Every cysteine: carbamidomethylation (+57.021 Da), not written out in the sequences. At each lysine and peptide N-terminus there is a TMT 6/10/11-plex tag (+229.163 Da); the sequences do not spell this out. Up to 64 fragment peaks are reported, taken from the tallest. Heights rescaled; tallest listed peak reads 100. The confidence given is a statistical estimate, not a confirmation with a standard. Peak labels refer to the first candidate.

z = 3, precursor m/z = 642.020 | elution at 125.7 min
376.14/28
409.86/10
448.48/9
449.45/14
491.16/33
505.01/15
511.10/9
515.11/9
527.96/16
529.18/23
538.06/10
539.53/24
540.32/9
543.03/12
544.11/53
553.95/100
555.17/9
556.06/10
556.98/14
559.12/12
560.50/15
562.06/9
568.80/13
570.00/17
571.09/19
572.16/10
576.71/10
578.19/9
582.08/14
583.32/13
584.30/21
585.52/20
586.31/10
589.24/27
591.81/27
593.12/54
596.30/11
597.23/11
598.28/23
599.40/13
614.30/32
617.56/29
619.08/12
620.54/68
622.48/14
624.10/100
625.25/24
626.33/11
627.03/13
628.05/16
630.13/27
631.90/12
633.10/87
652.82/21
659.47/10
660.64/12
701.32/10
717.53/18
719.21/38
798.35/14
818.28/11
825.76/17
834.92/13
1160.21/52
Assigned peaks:
| m/z | ion |
|---|---|
| 376.14 | y1 |
| 491.16 | y2 |
| 620.54 | y3 |
| 719.21 | y4 |
| 818.28 | y5 |
| 409.86 | y5++ |
| 553.95 | b8++ |
| 717.53 | b11++ |
| 701.32 | y4-H2O |
| 584.30 | b4-H2O |
| 798.35 | b6-H3PO4 |
| 448.48 | b7-H3PO4++ or b6++ |
| 652.82 | b10++ or y9-H2O++ |
ID: SAVDLT(ph)PIVVEDK (0.55); else S(ph)AVDLTPIVVEDK (0.45)
The site of the modification is ambiguous.
From protein: Chromodomain-helicase-DNA-binding protein 4 (Chd4, Q6PDQ2)
Location: 1651-1663
Organism: Mus musculus
Observed mass: 1923.038 Da

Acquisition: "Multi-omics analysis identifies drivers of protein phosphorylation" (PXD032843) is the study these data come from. Source species: Mus musculus. Urea lysis, reduction/alkylation, Lys-C/trypsin digestion, TMT16plex (heart, kidney) or TMT11plex (liver) labelling with pooled reference channel, Fe-NTA phosphopeptide enrichment; nanoLC on Orbitrap Eclipse/Lumos, SPS-MS3, FAIMS. Sample conditions: strain: Collaborative Cross strains (mixed in multiplex); material: liver; treatment: fasted 6 hours; extract: Fe-NTA phosphopeptide enrichment; multiplexed samples: male and female mice of 58 Collaborative Cross strains plus pooled reference. Enzyme: trypsin. Peptide fragmentation: CID. The fragment scans are low resolution (about ±0.5 m/z).